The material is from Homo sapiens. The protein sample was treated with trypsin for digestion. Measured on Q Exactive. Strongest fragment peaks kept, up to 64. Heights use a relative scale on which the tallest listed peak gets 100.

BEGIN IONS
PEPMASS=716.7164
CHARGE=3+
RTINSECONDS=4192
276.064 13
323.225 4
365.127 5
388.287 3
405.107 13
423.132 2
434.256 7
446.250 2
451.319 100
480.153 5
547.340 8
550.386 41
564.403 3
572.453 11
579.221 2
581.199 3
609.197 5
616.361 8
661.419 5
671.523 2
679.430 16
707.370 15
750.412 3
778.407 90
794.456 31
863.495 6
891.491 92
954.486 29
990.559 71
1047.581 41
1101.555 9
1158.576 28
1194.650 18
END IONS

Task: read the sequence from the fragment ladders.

Given a precursor m/z of 716.7164 and a charge of 3+, the neutral mass equals 2147.127 Da.

Starting from water plus a proton (19.018), the y series reads from the C-terminus:
y1 451.319: +432.301 = K(+304.21)
y2 550.386: +99.067 = V
y3 679.430: +129.044 = E
y4 794.456: +115.026 = D
y5 954.486: +160.030 = C(+57.02)
y6 1101.555: +147.069 = F
y7 1158.576: +57.021 = G
Final y -> MH+: 989.56 = unidentified residues

The b-ion series, read from the N-terminus, with a start of 1.007 (one proton):
b1 434.256: +433.249 = E with the terminal +304.21
b2 547.340: +113.084 = L/I
b3 707.370: +160.030 = C(+57.02)
b4 778.407: +71.037 = A
b5 891.491: +113.084 = L/I
b6 990.559: +99.068 = V
b7 1047.581: +57.022 = G
b8 1194.650: +147.069 = F

The matched sequence, (+304.21)-EIC(+57.02)ALVGFC(+57.02)DEVK(+304.21), has a theoretical mass of 2147.125 Da. The steps do not tell L from I, so the letters chosen there are not shown by the ladders.

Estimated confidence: 0.99
Fragment matches: 276.064 (internal C(+57.02)D) | 365.127 (internal GFC(+57.02)) | 405.107 (internal C(+57.02)DE) | 423.132 (internal FC(+57.02)D) | 434.256 (b1) | 451.319 (y1) | 480.153 (internal GFC(+57.02)D) | 547.340 (b2) | 550.386 (y2) | 661.419 (y3-H2O) | 679.430 (y3) | 707.370 (b3) | 750.412 (a4) | 778.407 (b4) | 794.456 (y4) | 863.495 (a5) | 891.491 (b5) | 954.486 (y5) | 990.559 (b6) | 1047.581 (b7) | 1101.555 (y6) | 1158.576 (y7) | 1194.650 (b8)